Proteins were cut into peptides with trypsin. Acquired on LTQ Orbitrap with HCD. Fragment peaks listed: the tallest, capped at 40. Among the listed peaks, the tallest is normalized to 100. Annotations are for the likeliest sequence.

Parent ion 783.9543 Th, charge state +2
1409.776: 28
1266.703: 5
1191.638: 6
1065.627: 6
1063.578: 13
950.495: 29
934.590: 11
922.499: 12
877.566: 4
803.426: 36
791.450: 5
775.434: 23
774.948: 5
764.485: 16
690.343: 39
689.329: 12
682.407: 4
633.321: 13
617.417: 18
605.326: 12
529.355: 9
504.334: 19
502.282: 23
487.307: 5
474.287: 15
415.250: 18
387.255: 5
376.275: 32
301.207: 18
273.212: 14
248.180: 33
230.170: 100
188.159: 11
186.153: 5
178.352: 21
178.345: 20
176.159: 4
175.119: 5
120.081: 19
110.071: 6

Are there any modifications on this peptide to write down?
Yes. Mods: a TMT 6/10/11-plex tag on the N-terminus and a TMT 6/10/11-plex tag on K10.

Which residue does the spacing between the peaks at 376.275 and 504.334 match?
Peak-to-peak difference 128.059; matches glutamine (Q), residue mass 128.059.

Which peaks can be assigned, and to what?
y1 +K(+229.16) at 376.275, y2 +Q at 504.334, y3 +L at 617.417, y4 +F at 764.485, y5 +L at 877.566, y6 +G at 934.590, y7 +M at 1065.627, y9 +NS at 1266.703, b1 +(+229.16)-A at 301.207, b2 +N at 415.250, b3 +S at 502.282, b4 +M at 633.321, b5 +G at 690.343, b6 +L at 803.426, b7 +F at 950.495, b8 +L at 1063.578, b9 +Q at 1191.638, y2-NH3 at 487.307, a1 at 273.212, a2 at 387.255, a3 at 474.287, a4 at 605.326, a6 at 775.434, a7 at 922.499, precursor-H2O++ at 774.948, F immonium at 120.081, cleaved tag at 230.170

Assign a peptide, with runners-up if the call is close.
(+229.16)-ANSMGLFLQK(+229.16) [firm]

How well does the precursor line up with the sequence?
Calculation gives m/z 783.9575, hence an error of -4.1 ppm.

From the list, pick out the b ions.
b1, b2, b3, b4, b5, b6, b7, b8 and b9.

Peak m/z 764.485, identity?
The peak at m/z 764.485 is the ion y4, which here means the last 4 residues (FLQK), charge 1+.